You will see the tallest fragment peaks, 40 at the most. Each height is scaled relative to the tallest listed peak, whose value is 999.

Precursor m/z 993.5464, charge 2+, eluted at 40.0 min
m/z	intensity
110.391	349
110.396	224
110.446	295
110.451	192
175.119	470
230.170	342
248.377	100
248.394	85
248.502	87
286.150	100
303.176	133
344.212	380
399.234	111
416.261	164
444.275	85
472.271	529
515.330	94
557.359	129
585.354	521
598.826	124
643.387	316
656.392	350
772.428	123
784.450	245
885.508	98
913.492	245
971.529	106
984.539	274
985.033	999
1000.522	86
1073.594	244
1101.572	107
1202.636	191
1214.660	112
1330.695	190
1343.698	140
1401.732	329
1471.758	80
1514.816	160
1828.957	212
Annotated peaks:
175.119,y1
303.176,y2
416.261,y3
515.330,y4
643.387,y5
772.428,y6
885.508,y7
1073.594,y9
1202.636,y10
1330.695,y11
1401.732,y12
1514.816,y13
344.212,b1
472.271,b2
585.354,b3
656.392,b4
784.450,b5
913.492,b6
1000.522,b7
1101.572,b8
1214.660,b9
1343.698,b10
1471.758,b11
286.150,y2-NH3
399.234,y3-NH3
444.275,a2
557.359,a3
984.539,p-H2O^2
985.033,p-NH3^2
230.170,tag ion
Likeliest peptide: (tmt)-NQLAQESTIEQVLQR
Confidence: 99%
Mass error: +1.9 ppm
Matched intensity: 81%
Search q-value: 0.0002
From protein: Amino acid ABC transporter substrate-binding protein (DQK91_17565, A0A6P1ZCS0)
Location: 31-45
Protein's organism: Oceanidesulfovibrio marinus
Neutral mass: 1985.078 Da
Stretches of unproven order: none

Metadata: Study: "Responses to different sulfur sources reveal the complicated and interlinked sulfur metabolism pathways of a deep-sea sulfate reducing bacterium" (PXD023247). Sample species: Oceanidesulfovibrio marinus. Experimental condition: run type: fraction series; strain: CS1; material: cells. The proteins underwent trypsin digestion. Spectra were recorded on Q Exactive Plus using HCD fragmentation.